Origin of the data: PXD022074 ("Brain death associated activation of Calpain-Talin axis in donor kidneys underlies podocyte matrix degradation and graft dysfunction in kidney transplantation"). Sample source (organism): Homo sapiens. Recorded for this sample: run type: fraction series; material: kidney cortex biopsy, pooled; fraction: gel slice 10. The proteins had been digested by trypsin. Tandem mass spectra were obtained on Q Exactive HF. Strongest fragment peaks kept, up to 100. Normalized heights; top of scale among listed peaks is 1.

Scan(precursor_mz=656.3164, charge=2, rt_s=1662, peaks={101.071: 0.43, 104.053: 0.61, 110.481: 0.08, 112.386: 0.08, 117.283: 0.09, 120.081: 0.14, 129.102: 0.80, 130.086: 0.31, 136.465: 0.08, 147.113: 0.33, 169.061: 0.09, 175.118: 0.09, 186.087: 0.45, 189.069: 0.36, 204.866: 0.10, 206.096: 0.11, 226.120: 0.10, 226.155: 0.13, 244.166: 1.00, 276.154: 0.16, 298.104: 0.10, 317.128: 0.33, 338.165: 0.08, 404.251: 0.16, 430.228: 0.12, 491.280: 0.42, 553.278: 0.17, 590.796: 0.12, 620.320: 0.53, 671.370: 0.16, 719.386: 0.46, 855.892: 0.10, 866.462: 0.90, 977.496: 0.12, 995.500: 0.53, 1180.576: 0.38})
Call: MGQEFVESKEK
Reliability: almost certain, 99%
Runners-up: none
Modifications: none
Precursor mass error: +0.5 ppm
Explained intensity: 76%
Bonds covered: 10 of 10
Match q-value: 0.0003
Protein match: Actin-binding protein WASF2 (WASF2, Q9Y6W5)
Organism: Homo sapiens
Precursor neutral mass: 1310.618 Da
Assignments: y1 = 147.113 | y2 = 276.154 | y3 = 404.251 | y4 = 491.280 | y5 = 620.320 | y6 = 719.386 | y7 = 866.462 | y8 = 995.500 | y10 = 1180.576 | y10++ = 590.796 | b2 = 189.069 | b3 = 317.128 | y1-H2O = 129.102 | y1-NH3 = 130.086 | y8-H2O = 977.496 | y9-H2O++ = 553.278 | int(GQ) = 186.087 | imm(Q) = 101.071 | imm(M) = 104.053 | imm(F) = 120.081